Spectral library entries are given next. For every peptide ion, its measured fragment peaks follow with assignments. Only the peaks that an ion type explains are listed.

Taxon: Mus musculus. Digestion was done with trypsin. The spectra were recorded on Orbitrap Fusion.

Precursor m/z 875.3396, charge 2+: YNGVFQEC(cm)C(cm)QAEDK
147.112   3 (y1)
172.072   3 (NG internal)
261.087   6 (b2-NH3)
262.139   10 (y2)
271.139   8 (NGV internal)
276.134   7 (FQ internal)
278.113   26 (b2)
317.125   6 (b3-H2O)
318.110   3 (b3-NH3)
335.135   52 (b3)
373.173   5 (y3-H2O)
391.184   8 (y3)
405.176   3 (FQE internal)
406.210   21 (a4)
416.192   5 (b4-H2O)
417.181   5 (b4-NH3)
418.208   3 (NGVF internal)
434.205   10 (b4)
462.220   11 (y4)
564.248   3 (b5-NH3)
573.255   2 (y5-NH3)
581.275   3 (b5)
590.282   4 (y5)
650.232   3 (y10-NH3 2+)
658.743   5 (y10 2+)
751.295   8 (y6)
912.310   25 (y7)
1023.336   8 (y8-H2O)
1041.353   38 (y8)
1151.398   8 (y9-H2O)
1152.389   25 (y9-NH3)
1169.413   23 (y9)
1316.482   100 (y10)
1415.547   8 (y11)
1472.569   20 (y12)
Posterior probability: 98%

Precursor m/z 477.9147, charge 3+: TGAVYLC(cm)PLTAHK
129.102   9 (y1-H2O)
130.086   6 (y1-NH3)
131.081   18 (a2)
136.075   34 (immonium Y)
143.117   11 (AV-CO internal)
147.112   7 (y1)
159.076   43 (b2)
171.113   5 (AV internal)
183.149   9 (PL-CO internal)
209.103   6 (AH internal)
211.144   4 (PL internal)
228.133   8 (GAV internal)
230.113   36 (b3)
235.144   14 (VY-CO internal)
249.159   28 (YL-CO internal)
263.138   13 (VY internal)
266.161   14 (y2-H2O)
277.155   17 (YL internal)
284.171   22 (y2)
301.187   11 (a4)
310.151   8 (TAH internal)
311.169   6 (b4-H2O)
324.695   11 (y6-H2O 2+)
329.182   13 (b4)
333.700   31 (y6 2+)
355.209   11 (y3)
391.198   4 (GAVY internal)
405.207   7 (y7-H2O 2+)
414.208   9 (y7 2+)
438.169   6 (YLC(cm) internal)
438.245   4 (y4-H2O)
456.258   29 (y4)
464.250   8 (a5)
470.748   4 (y8 2+)
474.234   9 (b5-H2O)
492.246   14 (b5)
520.288   11 (PLTAH internal)
552.282   6 (y9 2+)
569.342   19 (y5)
577.333   7 (a6)
587.319   10 (b6-H2O)
605.329   8 (b6)
648.381   9 (y6-H2O)
666.394   100 (y6)
766.346   4 (b7)
809.403   10 (y7-H2O)
827.408   58 (y7)
940.493   23 (y8)
1103.554   15 (y9)
Posterior probability: 99%